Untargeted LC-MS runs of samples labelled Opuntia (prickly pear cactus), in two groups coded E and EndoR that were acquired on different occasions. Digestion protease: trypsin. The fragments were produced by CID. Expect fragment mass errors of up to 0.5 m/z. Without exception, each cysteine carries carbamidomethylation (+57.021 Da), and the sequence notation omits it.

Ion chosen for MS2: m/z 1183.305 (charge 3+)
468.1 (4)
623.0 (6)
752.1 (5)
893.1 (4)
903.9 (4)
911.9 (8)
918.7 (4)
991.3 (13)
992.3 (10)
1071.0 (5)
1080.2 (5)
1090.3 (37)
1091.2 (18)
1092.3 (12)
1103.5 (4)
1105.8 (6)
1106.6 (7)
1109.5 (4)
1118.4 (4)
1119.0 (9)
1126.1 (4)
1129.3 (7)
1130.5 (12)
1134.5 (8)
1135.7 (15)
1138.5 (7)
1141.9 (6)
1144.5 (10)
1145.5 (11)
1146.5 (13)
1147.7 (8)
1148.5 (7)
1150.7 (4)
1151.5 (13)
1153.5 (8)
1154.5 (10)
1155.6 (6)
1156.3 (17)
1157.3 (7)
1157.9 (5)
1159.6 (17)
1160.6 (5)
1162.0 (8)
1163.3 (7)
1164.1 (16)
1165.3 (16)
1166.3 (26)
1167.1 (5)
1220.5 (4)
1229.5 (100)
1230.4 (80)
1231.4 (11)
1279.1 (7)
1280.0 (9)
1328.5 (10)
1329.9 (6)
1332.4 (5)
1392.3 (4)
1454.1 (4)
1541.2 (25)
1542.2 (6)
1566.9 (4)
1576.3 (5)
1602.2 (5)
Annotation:
- y23^2, 1229.5
- y24^2 +V, 1279.1
- y25^2 +V, 1328.5
- y29^2, 1541.2
- y30^2 +A, 1576.3
- b23-H2O^2, 1119.0
Best candidate: (fo)-VGLVAPIDVVVPPGNTGLDPSQTSFFQVLNIPTK [0.30]; another sequence or form [0.70]